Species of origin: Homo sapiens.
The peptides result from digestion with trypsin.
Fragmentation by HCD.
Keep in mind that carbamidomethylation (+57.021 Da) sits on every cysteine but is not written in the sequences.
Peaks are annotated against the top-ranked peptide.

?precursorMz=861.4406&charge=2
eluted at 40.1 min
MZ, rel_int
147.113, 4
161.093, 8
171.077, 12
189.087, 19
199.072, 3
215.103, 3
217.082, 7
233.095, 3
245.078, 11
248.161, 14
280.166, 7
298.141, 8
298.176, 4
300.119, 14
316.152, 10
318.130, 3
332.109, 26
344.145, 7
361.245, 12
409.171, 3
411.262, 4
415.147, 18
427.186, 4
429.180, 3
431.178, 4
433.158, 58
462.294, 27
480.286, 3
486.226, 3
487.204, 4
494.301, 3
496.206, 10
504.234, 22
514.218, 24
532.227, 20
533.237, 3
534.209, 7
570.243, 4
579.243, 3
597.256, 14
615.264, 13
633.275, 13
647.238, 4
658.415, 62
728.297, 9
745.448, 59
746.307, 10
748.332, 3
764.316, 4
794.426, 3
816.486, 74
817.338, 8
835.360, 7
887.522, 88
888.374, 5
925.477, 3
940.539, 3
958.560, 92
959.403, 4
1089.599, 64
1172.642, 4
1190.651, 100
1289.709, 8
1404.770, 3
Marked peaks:
| m/z | ion |
|---|---|
| 147.113 | y1 |
| 248.161 | y2 |
| 361.245 | y3 |
| 462.294 | y4 |
| 658.415 | y6 |
| 745.448 | y7 |
| 816.486 | y8 |
| 887.522 | y9 |
| 958.560 | y10 |
| 1089.599 | y11 |
| 1190.651 | y12 |
| 1289.709 | y13 |
| 189.087 | b2 |
| 318.130 | b3 |
| 433.158 | b4 |
| 532.227 | b5 |
| 633.275 | b6 |
| 764.316 | b7 |
| 835.360 | b8 |
| 1172.642 | y12-H2O |
| 171.077 | b2-H2O |
| 300.119 | b3-H2O |
| 415.147 | b4-H2O |
| 514.218 | b5-H2O |
| 615.264 | b6-H2O |
| 746.307 | b7-H2O |
| 817.338 | b8-H2O |
| 888.374 | b9-H2O |
| 161.093 | a2 |
| 504.234 | a5 |
| 199.072 | SE-H2O internal |
| 215.103 | DV internal |
| 217.082 | SE internal |
| 233.095 | TM internal |
| 245.078 | ED internal |
| 280.166 | PVT-H2O internal |
| 298.141 | DVT-H2O internal |
| 298.176 | PVT internal |
| 316.152 | DVT internal |
| 332.109 | SED internal |
| 344.145 | EDV internal |
| 411.262 | PVTL internal |
| 431.178 | SEDV internal |
Top hit: TSEDVTMAAASPVTLTK
Reliability: 0.99
Other possibilities: none in contention
Mods: none | Error: +6.6 ppm | Explained intensity: 91% | Backbone bonds with an ion: 14 of 16 | Protein match: Uncharacterized protein C11orf24 (C11orf24, Q96F05) | Organism: Homo sapiens | Precursor neutral mass: 1720.867 Da